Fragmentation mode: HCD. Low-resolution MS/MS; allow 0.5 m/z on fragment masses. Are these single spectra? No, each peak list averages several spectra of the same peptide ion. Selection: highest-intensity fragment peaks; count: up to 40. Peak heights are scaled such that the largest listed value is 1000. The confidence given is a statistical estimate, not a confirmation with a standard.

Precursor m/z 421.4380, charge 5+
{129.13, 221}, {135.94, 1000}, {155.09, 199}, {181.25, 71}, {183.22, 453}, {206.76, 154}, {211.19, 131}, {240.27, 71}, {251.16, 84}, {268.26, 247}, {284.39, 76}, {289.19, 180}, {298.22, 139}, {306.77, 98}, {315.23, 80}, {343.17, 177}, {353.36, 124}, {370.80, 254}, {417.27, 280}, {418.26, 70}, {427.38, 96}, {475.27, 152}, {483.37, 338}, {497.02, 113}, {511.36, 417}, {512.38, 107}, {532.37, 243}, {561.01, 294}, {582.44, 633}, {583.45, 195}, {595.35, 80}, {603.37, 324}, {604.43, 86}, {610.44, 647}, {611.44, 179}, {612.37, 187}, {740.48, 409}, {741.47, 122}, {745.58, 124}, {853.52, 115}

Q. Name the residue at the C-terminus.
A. It is lysine (K).

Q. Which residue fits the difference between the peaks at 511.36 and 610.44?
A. gap=99.08; residue=valine (V); residue mass=99.07

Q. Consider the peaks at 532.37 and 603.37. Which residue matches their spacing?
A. The gap comes to 71.00. The residue that fits is alanine (A), residue mass 71.04.

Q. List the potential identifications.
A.
* RWPAVYPIGPLIHADGGRK [almost certain, 99%]

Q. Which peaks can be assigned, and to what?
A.
- a1 or y1-18, 129.13
- a2, 315.23
- b2, 343.17
- y7^2, 370.80
- y4, 417.27
- y4 M+1, 418.26
- b4, 511.36
- b4 M+1, 512.38
- y5, 532.37
- b16^3 or a5, 582.44
- y6, 603.37
- y6 M+1, 604.43
- b5, 610.44
- b5 M+1, 611.44
- y7, 740.48
- y7 M+1, 741.47
- y8, 853.52

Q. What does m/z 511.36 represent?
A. Ion b4 is the peak at m/z 511.36: the first 4 residues (RWPA), charge 1+.

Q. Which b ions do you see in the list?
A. b2, b4 and b5.

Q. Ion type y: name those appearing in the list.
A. y4, y5, y6, y7 and y8.